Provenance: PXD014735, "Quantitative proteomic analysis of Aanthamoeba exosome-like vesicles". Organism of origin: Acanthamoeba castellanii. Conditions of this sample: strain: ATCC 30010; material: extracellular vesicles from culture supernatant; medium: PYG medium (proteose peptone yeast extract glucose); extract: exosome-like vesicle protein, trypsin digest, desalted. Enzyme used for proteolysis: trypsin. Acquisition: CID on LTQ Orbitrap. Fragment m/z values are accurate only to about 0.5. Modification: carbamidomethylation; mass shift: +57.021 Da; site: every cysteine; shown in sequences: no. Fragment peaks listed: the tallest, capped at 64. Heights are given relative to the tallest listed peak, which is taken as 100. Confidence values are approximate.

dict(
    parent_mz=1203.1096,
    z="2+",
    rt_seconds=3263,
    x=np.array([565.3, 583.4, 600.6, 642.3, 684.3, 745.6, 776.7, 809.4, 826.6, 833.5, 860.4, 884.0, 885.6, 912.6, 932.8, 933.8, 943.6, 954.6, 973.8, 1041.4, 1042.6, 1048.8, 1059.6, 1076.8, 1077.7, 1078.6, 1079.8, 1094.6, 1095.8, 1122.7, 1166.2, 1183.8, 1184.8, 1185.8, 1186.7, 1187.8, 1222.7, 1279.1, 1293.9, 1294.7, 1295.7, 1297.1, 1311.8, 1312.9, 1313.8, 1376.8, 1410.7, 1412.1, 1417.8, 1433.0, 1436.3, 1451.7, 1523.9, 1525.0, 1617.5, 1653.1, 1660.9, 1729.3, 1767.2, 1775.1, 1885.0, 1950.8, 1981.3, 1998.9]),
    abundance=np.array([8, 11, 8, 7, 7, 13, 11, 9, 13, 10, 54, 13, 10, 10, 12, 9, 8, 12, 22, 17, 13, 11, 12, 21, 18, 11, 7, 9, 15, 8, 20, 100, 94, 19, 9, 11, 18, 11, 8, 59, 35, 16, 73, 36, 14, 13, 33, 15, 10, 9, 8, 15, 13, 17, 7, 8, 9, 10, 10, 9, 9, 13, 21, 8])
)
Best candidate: YSSSGTGNQLVQPLLDNQIGWK
Estimated confidence: 99%
Chemical formula: C106H165N29O35; Backbone bonds with an ion: 11 of 21; Protein: Proteasome subunit beta (ACA1_057790, L8GX50); Species: Acanthamoeba castellanii; Measured neutral mass: 2404.205 Da; Order not fixed by the main ion series: Y1-S4, G5-T6, G7-N8, P13-L14, Q18-K22
Annotation:
b6-H2O	565.3
b6	583.4
y6	745.6
y14++	826.6
y7	860.4
y8	973.8
b11	1094.6
y10	1183.8
y10 isotope	1184.8
b12	1222.7
y11-NH3	1294.7
y11-NH3 isotope	1295.7
y11	1311.8
y11 isotope	1312.9
y12	1410.7
b14	1433.0
y13	1523.9
b16	1660.9
b17	1775.1
b18-H2O	1885.0
y18	1981.3